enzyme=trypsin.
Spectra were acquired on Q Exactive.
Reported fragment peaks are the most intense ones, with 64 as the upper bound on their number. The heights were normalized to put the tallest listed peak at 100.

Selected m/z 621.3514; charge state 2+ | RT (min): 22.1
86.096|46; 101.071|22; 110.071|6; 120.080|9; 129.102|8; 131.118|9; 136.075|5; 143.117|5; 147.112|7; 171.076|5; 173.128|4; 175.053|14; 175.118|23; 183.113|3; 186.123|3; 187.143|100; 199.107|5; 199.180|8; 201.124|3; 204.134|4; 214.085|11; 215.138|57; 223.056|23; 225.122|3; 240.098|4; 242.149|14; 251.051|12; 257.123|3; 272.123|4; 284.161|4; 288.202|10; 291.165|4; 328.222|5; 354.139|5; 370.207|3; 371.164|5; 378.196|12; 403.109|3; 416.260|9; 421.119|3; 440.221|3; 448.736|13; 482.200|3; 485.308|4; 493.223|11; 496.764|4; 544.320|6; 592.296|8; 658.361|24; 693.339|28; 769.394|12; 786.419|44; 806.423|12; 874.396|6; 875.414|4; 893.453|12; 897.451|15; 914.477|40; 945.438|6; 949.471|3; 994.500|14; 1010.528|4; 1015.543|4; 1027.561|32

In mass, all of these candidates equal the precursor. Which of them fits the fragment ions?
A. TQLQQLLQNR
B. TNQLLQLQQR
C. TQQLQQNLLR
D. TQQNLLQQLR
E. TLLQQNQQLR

Answer: E, TLLQQNQQLR.

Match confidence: 0.99
Marked peaks:
m/z 86.096: immonium L/I
m/z 101.071: immonium Q
m/z 175.118: y1
m/z 187.143: a2
m/z 215.138: b2
m/z 242.149: int LQ
m/z 257.123: int QQ
m/z 288.202: y2
m/z 328.222: b3
m/z 370.207: int LQQ
m/z 371.164: int QQN
m/z 416.260: y3
m/z 544.320: y4
m/z 658.361: y5
m/z 769.394: y6-NH3
m/z 786.419: y6
m/z 897.451: y7-NH3
m/z 914.477: y7
m/z 1010.528: y8-NH3
m/z 1027.561: y8